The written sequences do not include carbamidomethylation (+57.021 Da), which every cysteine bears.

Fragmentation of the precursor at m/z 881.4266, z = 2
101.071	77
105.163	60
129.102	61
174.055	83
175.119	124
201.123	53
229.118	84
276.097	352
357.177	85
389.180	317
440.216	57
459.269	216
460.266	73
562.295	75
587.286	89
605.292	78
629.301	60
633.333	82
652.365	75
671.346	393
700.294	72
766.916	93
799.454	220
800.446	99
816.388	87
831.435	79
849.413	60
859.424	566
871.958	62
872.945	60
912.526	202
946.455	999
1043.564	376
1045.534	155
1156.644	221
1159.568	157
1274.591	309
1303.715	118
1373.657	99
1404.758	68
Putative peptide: GW[Dioxidation]LVDNVSPEASAQTR
Estimated probability: 0.90
Modifications: dioxidation on W2
Molecular formula: C74H116N22O28
Calculated mass: 1760.8329 Da
Intensity explained: 53%
Source protein: Triosephosphate isomerase (AXG93_1154s1870, A0A176WT02)
Residues: 279-294
Protein's organism: Marchantia polymorpha
Measured neutral mass: 1760.839 Da
Order not fixed by the main ion series: G1-W2, P9-E10, S12-T15
What each peak is:
- 101.071: immonium Q
- 175.119: y1
- 276.097: b2
- 389.180: b3
- 562.295: y5
- 633.333: y6
- 700.294: b6-NH3
- 816.388: b7
- 859.424: y8
- 946.455: y9
- 1045.534: y10
- 1159.568: y11
- 1274.591: y12
- 1373.657: y13

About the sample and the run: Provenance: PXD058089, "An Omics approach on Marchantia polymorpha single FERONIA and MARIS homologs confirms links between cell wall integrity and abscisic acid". The sample analysed here came from Marchantia polymorpha. Experimental condition: run type: fraction series; material: thallus with rhizoids; pooled conditions: Tak-1, Tak-2, Mpfer-1, Mpmri-1; extract: strong cation exchange fractionation; fraction: SCX fraction 7. For digestion, trypsin was used. How were the spectra acquired? On Q Exactive Plus, using HCD.